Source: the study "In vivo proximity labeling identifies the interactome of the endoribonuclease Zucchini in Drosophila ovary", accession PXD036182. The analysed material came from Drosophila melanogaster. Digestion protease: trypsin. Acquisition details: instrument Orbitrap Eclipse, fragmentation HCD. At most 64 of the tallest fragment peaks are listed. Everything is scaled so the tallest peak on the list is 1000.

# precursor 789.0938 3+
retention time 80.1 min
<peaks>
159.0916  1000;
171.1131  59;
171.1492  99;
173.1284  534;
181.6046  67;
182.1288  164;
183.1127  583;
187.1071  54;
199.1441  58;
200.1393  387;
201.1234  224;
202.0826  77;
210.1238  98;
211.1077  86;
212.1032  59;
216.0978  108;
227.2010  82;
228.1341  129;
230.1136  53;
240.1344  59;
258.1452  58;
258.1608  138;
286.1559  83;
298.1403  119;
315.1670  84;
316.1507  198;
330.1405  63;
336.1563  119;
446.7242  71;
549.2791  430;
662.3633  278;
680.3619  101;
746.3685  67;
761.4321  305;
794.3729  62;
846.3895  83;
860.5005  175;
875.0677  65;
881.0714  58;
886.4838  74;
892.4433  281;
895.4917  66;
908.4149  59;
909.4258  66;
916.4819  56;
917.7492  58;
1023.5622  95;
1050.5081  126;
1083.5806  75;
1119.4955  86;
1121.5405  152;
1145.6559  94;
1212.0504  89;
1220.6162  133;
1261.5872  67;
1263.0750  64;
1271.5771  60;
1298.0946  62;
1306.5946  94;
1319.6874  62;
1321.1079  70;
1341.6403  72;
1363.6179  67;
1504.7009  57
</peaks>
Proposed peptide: SLDFLGTALKVVAGTPDASDFLK
Match probability: 90%
Alternatives: none in contention
Mods: none
Backbone bonds with an ion: 9 of 22
Protein: Envelope glycoprotein (env, D7QZ78)
Species: Drosophila melanogaster
Observed mass: 2364.260 Da
Assignments:
<peaks>
159.0916  1000 (none);
171.1131  59 (none);
171.1492  99 (none);
173.1284  534 (a_2);
181.6046  67 (none);
182.1288  164 (none);
183.1127  583 (b_2-H2O);
187.1071  54 (none);
199.1441  58 (none);
200.1393  387 (none);
201.1234  224 (b_2);
202.0826  77 (none);
210.1238  98 (none);
211.1077  86 (none);
212.1032  59 (internal GTA-H2O);
216.0978  108 (none);
227.2010  82 (none);
228.1341  129 (internal VAG);
230.1136  53 (internal GTA);
240.1344  59 (none);
258.1452  58 (none);
258.1608  138 (none);
286.1559  83 (none);
298.1403  119 (b_3-H2O);
315.1670  84 (none);
316.1507  198 (b_3);
330.1405  63 (none);
336.1563  119 (none);
446.7242  71 (y_8^2);
549.2791  430 (none);
662.3633  278 (none);
680.3619  101 (y_6);
746.3685  67 (none);
761.4321  305 (none);
794.3729  62 (none);
846.3895  83 (none);
860.5005  175 (none);
875.0677  65 (none);
881.0714  58 (none);
886.4838  74 (y_18-H2O^2);
892.4433  281 (y_8);
895.4917  66 (y_18^2);
908.4149  59 (none);
909.4258  66 (none);
916.4819  56 (none);
917.7492  58 (none);
1023.5622  95 (none);
1050.5081  126 (y_10);
1083.5806  75 (none);
1119.4955  86 (none);
1121.5405  152 (y_11);
1145.6559  94 (b_11);
1212.0504  89 (none);
1220.6162  133 (y_12);
1261.5872  67 (none);
1263.0750  64 (none);
1271.5771  60 (none);
1298.0946  62 (none);
1306.5946  94 (none);
1319.6874  62 (y_13);
1321.1079  70 (none);
1341.6403  72 (none);
1363.6179  67 (none);
1504.7009  57 (none)
</peaks>